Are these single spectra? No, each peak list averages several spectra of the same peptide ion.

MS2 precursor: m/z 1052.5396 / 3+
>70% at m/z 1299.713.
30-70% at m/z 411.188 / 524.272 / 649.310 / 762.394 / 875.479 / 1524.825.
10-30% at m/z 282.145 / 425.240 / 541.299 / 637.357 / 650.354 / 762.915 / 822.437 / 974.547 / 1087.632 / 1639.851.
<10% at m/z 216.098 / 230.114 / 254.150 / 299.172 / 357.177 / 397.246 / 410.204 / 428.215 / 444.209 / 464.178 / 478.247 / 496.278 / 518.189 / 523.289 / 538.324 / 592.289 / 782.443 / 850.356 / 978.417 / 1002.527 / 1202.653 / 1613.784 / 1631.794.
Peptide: QGIELIQGYDASQLDPQPDLVIIGNAMTR, very strong
Chemical formula: C137H223N37O46S | Calculated monoisotopic mass: 3154.5969 Da | Matched intensity: 93% | Bonds covered: 16 of 28 | Residues whose order the peaks leave open: Q1-I3, I6-Q7, G8-Y9, D10-L14, P16-Q17, A26-R29
Identified fragments:
m/z 216.098: internal-SQ
m/z 282.145: b3-NH3
m/z 299.172: b3
m/z 357.177: internal-QLD
m/z 410.204: b4-H2O
m/z 411.188: b4-NH3
m/z 425.240: internal-PDLV
m/z 428.215: b4
m/z 444.209: internal-SQLD
m/z 464.178: internal-QGYD
m/z 478.247: y4
m/z 523.289: b5-H2O
m/z 524.272: b5-NH3
m/z 538.324: internal-PDLVI
m/z 541.299: b5
m/z 592.289: y5
m/z 637.357: b6-NH3
m/z 649.310: y6
m/z 650.354: y12++
m/z 762.394: y7
m/z 762.915: y14++
m/z 782.443: b7
m/z 822.437: b8-NH3
m/z 875.479: y8
m/z 974.547: y9
m/z 1002.527: b9
m/z 1087.632: y10
m/z 1202.653: y11
m/z 1299.713: y12
m/z 1524.825: y14
m/z 1613.784: b15-H2O
m/z 1631.794: b15
m/z 1639.851: y15

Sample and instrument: This sample is of Escherichia coli origin. Precursors were fragmented using HCD.